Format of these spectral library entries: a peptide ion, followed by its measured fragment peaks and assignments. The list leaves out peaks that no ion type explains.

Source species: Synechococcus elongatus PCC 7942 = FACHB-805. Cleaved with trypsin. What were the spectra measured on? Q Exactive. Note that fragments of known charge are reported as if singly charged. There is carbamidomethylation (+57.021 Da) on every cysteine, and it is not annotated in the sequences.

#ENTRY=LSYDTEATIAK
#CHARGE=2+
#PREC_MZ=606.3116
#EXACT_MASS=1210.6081
M/Z|RA|Ion
129.102|196|y1-18
130.086|36|y1-17
136.076|999|immonium Y
147.113|144|y1
173.128|367|a2
201.123|286|b2
218.150|92|y2
366.126|61|internal-SYD
432.279|67|y4
848.440|124|y8
849.442|126|y8 13C
1098.527|115|y10
Confidence: 0.99

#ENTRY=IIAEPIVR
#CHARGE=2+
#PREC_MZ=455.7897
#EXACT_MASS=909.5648
M/Z|RA|Ion
112.087|16|immonium R-17
157.134|27|internal-IA-28
158.093|25|y1-17
173.092|21|internal-AE-28
175.119|209|y1
183.149|66|internal-PI-28
185.128|29|internal-IA
199.181|699|a2
201.087|29|internal-AE
211.146|49|internal-PI
227.176|202|b2
257.161|40|y2-17
298.139|14|internal-AEP
298.214|48|b3
467.298|80|y4-17
484.324|486|y4
613.366|109|y5
684.403|999|y6
797.485|123|y7
Confidence: 0.99